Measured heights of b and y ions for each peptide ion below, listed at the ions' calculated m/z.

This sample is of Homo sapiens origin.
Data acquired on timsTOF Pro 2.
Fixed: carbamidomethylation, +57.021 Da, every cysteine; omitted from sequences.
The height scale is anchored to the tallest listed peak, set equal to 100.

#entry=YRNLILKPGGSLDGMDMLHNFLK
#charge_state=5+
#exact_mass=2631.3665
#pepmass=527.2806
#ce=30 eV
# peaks
603.294,100 [y(10)++]
660.807,86 [y(11)++]
556.832,78 [b(10)++]
773.467,59 [b(6)]
547.299,49 [b(4)]
1017.519,40 [y(8)]
260.197,39 [y(2)]

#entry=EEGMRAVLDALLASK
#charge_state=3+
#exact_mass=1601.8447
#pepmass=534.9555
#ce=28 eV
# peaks
672.887,100 [y(13)++]
737.408,86 [y(14)++]
418.266,68 [y(4)]
717.414,68 [y(7)]
578.856,66 [y(11)++]
830.498,66 [y(8)]
531.350,55 [y(5)]
1072.509,50 [b(10)]
602.387,49 [y(6)]
305.182,44 [y(3)]
603.255,37 [b(5)]
773.361,34 [b(7)]
234.145,31 [y(2)]
644.376,31 [y(12)++]
1001.472,31 [b(9)]
886.445,24 [b(8)]

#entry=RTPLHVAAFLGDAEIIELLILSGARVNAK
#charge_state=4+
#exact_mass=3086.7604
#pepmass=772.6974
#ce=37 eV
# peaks
553.827,100 [b(10)++]
497.285,97 [b(9)++]
605.352,91 [b(5)]
991.568,86 [y(19)++]
571.356,83 [y(11)++]
303.180,82 [b(5)++]
352.714,81 [b(6)++]
423.751,77 [b(8)++]
917.497,77 [b(17)++]
514.814,74 [y(10)++]
796.433,65 [b(15)++]
974.039,64 [b(18)++]
675.370,62 [b(13)++]
739.891,62 [b(14)++]
1121.644,60 [y(21)++]
1192.681,58 [y(23)++]
963.057,54 [y(18)++]
388.232,53 [b(7)++]
468.293,49 [b(4)]
870.025,49 [y(16)++]
805.504,49 [y(15)++]
846.494,48 [b(8)]
692.420,43 [y(13)++]
802.453,42 [y(8)]
905.543,41 [y(17)++]
1242.215,40 [y(24)++]
431.261,39 [y(4)]
639.851,38 [b(12)++]
748.962,37 [y(14)++]
915.537,36 [y(9)]
1141.705,35 [y(11)]
1048.110,33 [y(20)++]
1028.621,30 [y(10)]
582.338,29 [b(11)++]
993.563,28 [b(9)]
715.421,26 [y(7)]
1157.162,26 [y(22)++]
1383.832,26 [y(13)]
1163.668,25 [b(11)]
704.420,24 [b(6)]
775.457,22 [b(7)]
1106.647,21 [b(10)]
1254.789,18 [y(12)]

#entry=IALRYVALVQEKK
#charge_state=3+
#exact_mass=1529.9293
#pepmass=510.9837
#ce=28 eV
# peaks
787.482,100 [b(7)]
532.309,92 [y(4)]
275.208,88 [y(2)]
631.377,85 [y(5)]
617.377,77 [b(5)]
673.911,66 [y(11)++]
709.430,63 [y(12)++]
744.461,60 [y(6)]
716.445,56 [b(6)]
692.919,54 [b(12)++]
404.250,52 [y(3)]
900.567,51 [b(8)]
454.314,49 [b(4)]
309.192,48 [b(5)++]
617.369,48 [y(10)++]
815.499,32 [y(7)]
999.635,32 [b(9)]
394.245,13 [b(7)++]

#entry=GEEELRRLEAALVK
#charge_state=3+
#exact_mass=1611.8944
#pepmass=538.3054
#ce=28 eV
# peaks
627.826,100 [b(11)++]
733.902,81 [b(13)++]
684.367,62 [b(12)++]
435.725,27 [b(7)++]
713.922,25 [y(12)++]
246.181,22 [y(2)]
630.382,22 [y(6)]
501.340,21 [y(5)]
743.466,20 [y(7)]
316.114,18 [b(3)]
556.788,17 [b(9)++]
430.302,11 [y(4)]
584.880,5 [y(10)++]
714.342,2 [b(6)]

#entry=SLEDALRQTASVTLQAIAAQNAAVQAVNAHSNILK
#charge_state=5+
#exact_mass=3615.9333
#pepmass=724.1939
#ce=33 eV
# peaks
910.492,100 [y(18)++]
839.455,94 [y(16)++]
586.799,81 [b(11)++]
597.833,75 [y(11)++]
1002.553,75 [y(20)++]
533.804,71 [y(10)++]
842.947,68 [b(16)++]
967.034,65 [y(19)++]
507.764,63 [b(9)++]
718.404,57 [y(14)++]
874.974,57 [y(17)++]
935.007,57 [b(18)++]
686.857,56 [b(13)++]
896.495,53 [y(8)]
785.415,50 [b(7)]
782.452,48 [y(7)]
516.230,42 [b(5)]
682.886,41 [y(13)++]
807.428,38 [b(15)++]
995.563,38 [y(9)]
1066.582,33 [y(21)++]
1372.707,30 [b(13)]
330.166,28 [b(3)]
775.426,27 [y(15)++]
1172.591,27 [b(11)]
1194.659,27 [y(11)]
1085.559,26 [b(10)]
711.415,23 [y(6)]
1271.659,16 [b(12)]
1066.600,11 [y(10)]
1364.765,10 [y(13)]
1485.791,8 [b(14)]

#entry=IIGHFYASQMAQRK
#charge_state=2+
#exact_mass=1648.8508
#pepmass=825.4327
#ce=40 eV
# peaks
421.256,100 [b(4)]
568.324,56 [b(5)]
502.310,50 [y(4)]
633.350,47 [y(5)]
848.441,45 [y(7)]
802.425,39 [b(7)]
889.457,35 [b(8)]
1082.541,34 [y(9)]
1229.609,31 [y(10)]
731.388,28 [b(6)]
919.478,27 [y(8)]
761.409,25 [y(6)]

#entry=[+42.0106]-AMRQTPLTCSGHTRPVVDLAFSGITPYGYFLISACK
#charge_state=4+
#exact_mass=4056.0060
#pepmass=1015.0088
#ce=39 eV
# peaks
710.352,100 [y(12)++]
1001.512,98 [y(8)]
578.297,78 [y(5)]
1318.650,74 [y(11)]
659.829,72 [y(11)++]
378.181,69 [y(3)]
465.213,60 [y(4)]
1528.758,60 [b(28)++]
838.449,49 [y(7)]
840.440,42 [b(7)]
691.381,40 [y(6)]
1058.534,39 [y(9)]
1319.665,33 [b(24)++]
1419.698,29 [y(12)]
1370.189,7 [b(25)++]

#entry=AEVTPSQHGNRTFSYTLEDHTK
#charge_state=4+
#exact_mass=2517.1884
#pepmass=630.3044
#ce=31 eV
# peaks
385.219,100 [y(3)]
201.087,80 [b(2)]
1059.504,74 [y(18)++]
500.246,58 [y(4)]
401.203,55 [b(4)]
629.289,45 [y(5)]
834.902,43 [y(14)++]
742.373,23 [y(6)]